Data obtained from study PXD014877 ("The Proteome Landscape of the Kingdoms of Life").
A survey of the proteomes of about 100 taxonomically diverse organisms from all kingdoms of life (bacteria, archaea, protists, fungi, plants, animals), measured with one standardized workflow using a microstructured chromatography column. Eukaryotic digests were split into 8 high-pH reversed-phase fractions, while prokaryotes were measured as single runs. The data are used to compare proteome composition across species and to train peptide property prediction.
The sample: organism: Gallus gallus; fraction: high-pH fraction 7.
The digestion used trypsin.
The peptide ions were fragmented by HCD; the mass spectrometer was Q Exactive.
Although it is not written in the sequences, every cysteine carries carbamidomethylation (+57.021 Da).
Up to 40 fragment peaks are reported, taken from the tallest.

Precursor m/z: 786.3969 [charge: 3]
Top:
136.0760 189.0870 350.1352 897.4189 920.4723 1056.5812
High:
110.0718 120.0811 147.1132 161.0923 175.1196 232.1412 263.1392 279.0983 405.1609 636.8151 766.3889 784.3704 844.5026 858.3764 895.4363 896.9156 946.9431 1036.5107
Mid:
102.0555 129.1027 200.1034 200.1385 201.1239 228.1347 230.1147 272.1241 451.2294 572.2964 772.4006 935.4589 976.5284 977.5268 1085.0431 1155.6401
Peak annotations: {"147.11": "y1 +K", "844.50": "y8", "1056.58": "y10 +PD", "1155.64": "y11 +V", "920.47": "y17 2+", "1085.04": "y20 2+ +TDI", "189.09": "b2 +TS", "405.16": "b4 +TD", "129.10": "y1-H2O", "272.12": "b3-H2O", "161.09": "a2", "102.06": "imm. E", "110.07": "imm. H"}
Candidate peptides:
#1 TSTDISMESIHVPDPVISVAMK 0.90
Mods: none
Formula: C101H169N25O35S2
Calculated mass: 2356.1654 Da
Explained intensity: 37%
Backbone bonds with an ion: 7 of 21
Taxon: Gallus gallus
Precursor neutral mass: 2356.169 Da